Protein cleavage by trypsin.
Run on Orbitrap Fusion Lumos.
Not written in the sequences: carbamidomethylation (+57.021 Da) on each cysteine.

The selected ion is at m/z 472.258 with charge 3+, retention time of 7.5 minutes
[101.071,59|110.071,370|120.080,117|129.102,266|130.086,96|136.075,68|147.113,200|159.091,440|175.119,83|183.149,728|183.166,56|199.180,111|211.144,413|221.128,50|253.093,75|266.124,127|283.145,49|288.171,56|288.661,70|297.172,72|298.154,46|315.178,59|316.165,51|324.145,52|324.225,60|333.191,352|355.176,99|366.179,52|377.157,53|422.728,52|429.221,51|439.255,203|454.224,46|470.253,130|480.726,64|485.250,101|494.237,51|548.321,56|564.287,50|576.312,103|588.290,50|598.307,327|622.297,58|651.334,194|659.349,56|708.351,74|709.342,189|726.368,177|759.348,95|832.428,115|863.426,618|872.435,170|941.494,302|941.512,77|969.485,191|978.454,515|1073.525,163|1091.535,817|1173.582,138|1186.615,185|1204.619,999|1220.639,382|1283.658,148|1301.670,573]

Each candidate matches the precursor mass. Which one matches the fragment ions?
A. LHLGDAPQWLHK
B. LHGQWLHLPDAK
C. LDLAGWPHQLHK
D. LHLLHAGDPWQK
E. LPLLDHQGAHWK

Selected: E, LPLLDHQGAHWK.

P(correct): 0.99
Explained peaks: 101.071 imm Q, 110.071 imm H, 129.102 y1-H2O, 130.086 y1-NH3, 147.113 y1, 159.091 imm W, 183.149 a2, 211.144 b2, 253.093 int DH, 266.124 int HQ, 315.178 y2-H2O, 316.165 y2-NH3, 324.145 int HW, 324.225 b3, 333.191 y2, 355.176 y6-NH3^2+, 366.179 int LDH, 439.255 int PLLD, 470.253 y3, 480.726 y8-H2O^2+, 494.237 int LDHQ, 576.312 int PLLDH, 598.307 y5, 651.334 y11^2+, 709.342 y6-NH3, 726.368 y6, 863.426 y7, 978.454 y8, 1073.525 y9-H2O, 1091.535 y9, 1186.615 y10-H2O, 1204.619 y10, 1283.658 y11-H2O, 1301.670 y11